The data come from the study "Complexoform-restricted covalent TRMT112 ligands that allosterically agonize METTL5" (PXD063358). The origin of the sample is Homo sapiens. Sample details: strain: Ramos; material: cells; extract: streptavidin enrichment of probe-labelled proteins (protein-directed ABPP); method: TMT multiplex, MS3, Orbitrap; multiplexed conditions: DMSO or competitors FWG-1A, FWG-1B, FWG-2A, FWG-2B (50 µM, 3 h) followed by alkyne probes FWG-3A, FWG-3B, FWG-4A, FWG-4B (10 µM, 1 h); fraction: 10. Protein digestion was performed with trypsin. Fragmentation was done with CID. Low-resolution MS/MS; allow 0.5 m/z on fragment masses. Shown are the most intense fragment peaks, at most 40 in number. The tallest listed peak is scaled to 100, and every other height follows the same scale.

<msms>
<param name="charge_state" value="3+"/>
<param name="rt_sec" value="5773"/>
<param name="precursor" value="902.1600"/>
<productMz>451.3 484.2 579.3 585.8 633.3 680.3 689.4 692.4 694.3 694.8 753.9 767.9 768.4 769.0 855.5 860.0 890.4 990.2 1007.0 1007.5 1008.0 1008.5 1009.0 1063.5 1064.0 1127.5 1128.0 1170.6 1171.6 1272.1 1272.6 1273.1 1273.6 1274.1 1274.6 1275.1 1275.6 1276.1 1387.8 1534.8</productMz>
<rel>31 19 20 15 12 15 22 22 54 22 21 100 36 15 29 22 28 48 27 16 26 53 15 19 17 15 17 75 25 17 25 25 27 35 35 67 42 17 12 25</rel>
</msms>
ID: [+304.2071]-K[+304.2071]DDVTGYFPSMYLQK[+304.2071]
Estimated probability: 99%
Formula: C106[13C]21H197N21[15N]6O34S; Theoretical neutral mass: 2703.4764 Da; Precursor mass error: -6.7 ppm; Measured neutral mass: 2703.458 Da
Annotated peaks: 451.3 -> y1+, 579.3 -> y2+, 692.4 -> y3+, 855.5 -> y4+, 1170.6 -> y7+, 585.8 -> y7++, 484.2 -> b3++, 1387.8 -> b7+, 694.3 -> b7++, 1534.8 -> b8+, 767.9 -> b8++, 860.0 -> b10++, 1007.0 -> b12++, 1063.5 -> b13++, 1128.0 -> b14++, 1171.6 -> y7+ isotope